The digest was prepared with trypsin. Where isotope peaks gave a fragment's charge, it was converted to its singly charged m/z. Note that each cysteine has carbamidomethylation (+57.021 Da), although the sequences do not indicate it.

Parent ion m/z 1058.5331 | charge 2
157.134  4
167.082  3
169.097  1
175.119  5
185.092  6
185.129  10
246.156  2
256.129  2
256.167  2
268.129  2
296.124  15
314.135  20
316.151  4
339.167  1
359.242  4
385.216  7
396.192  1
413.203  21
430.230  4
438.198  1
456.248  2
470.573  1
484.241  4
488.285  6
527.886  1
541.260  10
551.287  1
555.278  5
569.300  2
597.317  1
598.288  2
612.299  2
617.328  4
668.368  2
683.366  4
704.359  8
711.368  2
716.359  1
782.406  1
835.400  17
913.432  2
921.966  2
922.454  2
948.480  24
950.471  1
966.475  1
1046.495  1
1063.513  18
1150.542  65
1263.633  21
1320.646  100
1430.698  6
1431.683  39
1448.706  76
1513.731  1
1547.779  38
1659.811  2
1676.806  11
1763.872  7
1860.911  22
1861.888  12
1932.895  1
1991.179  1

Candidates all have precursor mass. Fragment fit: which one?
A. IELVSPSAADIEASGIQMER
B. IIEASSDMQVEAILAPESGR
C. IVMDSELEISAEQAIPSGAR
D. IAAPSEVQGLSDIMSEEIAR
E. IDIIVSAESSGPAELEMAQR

D (IAAPSEVQGLSDIMSEEIAR).

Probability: 99%
Peaks accounted for:
- y12, 1320.646
- y13, 1448.706
- y10, 1150.542
- y13-NH3, 1431.683
- y14, 1547.779
- y8, 948.480
- y17, 1860.911
- y11, 1263.633
- internal PSEV, 413.203
- internal PSE, 314.135
- y9, 1063.513
- y7, 835.400
- internal PSE-H2O, 296.124
- y15, 1676.806
- internal PSEVQ, 541.260
- b2, 185.129
- y6, 704.359
- y16, 1763.872
- internal PS, 185.092
- y4, 488.285
- y13-H2O, 1430.698
- y1, 175.119
- y3, 359.242
- y5, 617.328
- a2, 157.134
- internal SEV, 316.151
- internal PS-H2O, 167.082
- b6, 569.300
- internal PSEVQG, 598.288
- b3, 256.167
- y15-NH3, 1659.811
- y17-NH3^2, 922.454
- b7, 668.368
- y2, 246.156
- internal APS, 256.129
- y18^2, 966.475
- internal AP, 169.097
- y9-NH3, 1046.495
- b6-H2O, 551.287